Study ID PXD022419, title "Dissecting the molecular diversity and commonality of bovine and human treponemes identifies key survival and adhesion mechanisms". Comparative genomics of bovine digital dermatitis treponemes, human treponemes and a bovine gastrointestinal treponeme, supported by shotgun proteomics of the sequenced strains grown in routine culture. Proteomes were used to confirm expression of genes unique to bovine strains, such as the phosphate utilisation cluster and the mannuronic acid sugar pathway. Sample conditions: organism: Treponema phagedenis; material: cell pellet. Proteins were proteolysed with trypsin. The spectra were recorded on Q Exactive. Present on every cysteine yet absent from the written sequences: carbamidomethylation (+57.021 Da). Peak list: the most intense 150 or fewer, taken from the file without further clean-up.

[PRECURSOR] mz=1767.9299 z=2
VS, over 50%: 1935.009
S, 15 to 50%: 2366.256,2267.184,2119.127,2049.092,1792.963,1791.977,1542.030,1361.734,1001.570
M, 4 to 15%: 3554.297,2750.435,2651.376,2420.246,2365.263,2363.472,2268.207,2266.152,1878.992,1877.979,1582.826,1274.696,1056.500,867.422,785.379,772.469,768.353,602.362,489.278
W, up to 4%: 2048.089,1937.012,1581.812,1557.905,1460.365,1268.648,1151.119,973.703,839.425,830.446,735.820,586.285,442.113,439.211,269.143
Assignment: LGNSDVAQVGDIVFAIGSPLGYSSSVTQGIISAVGR [90%]
Modified residues: none
Chemical formula: C155H252N42O52
Mass error: +2.5 ppm
Cleavages seen: 15 of 35
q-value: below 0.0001
Protein: Do family serine endopeptidase (FUT82_02860, A0A0B7GXS8)
Residues: 191-226
Ions assigned:
* 2049.09 = y21
* 1791.98 = y18
* 2366.26 = y24
* 2267.18 = y23
* 1361.73 = y14
* 1001.57 = y10
* 772.47 = y8
* 489.28 = y5
* 768.35 = b8-NH3
* 2750.44 = y28
* 2651.38 = y27
* 785.38 = b8
* 602.36 = y6
* 1056.50 = b11
* 1582.83 = b16-NH3
* 867.42 = b9-NH3
* 1274.70 = y13
* 1581.81 = y16
* 1268.65 = b13
* 586.29 = b6
* 1937.01 = b20-NH3